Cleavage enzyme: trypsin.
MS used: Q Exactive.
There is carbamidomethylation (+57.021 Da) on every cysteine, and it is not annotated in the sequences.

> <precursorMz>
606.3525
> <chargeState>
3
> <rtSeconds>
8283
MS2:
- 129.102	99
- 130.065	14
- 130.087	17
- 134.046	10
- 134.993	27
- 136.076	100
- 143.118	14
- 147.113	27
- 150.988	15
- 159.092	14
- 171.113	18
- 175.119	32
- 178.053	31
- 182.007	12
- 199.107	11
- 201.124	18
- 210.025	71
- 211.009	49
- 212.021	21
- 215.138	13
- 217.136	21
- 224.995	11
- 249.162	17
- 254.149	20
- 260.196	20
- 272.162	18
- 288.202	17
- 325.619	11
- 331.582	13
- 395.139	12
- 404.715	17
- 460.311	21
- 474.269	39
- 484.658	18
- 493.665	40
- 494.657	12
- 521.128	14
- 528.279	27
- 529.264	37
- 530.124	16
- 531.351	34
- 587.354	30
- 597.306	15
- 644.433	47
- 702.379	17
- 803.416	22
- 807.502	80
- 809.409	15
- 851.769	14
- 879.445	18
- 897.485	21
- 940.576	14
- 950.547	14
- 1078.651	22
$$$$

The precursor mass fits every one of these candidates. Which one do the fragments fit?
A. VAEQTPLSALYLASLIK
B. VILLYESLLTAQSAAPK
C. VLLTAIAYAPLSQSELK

It's A: VAEQTPLSALYLASLIK. Matches among the b and y ions: 9 for A, 1 for B and 2 for C.

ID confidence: confident
Peak identities: y1 = 147.113; y2 = 260.196; y4 = 460.311; y5 = 531.351; y6 = 644.433; y7 = 807.502; y10 = 1078.651; b2 = 171.113; b5 = 529.264; y1-H2O = 129.102; y1-NH3 = 130.087; b8-NH3 = 809.409; b9-H2O = 879.445; a2 = 143.118; a3 = 272.162; imm Y = 136.076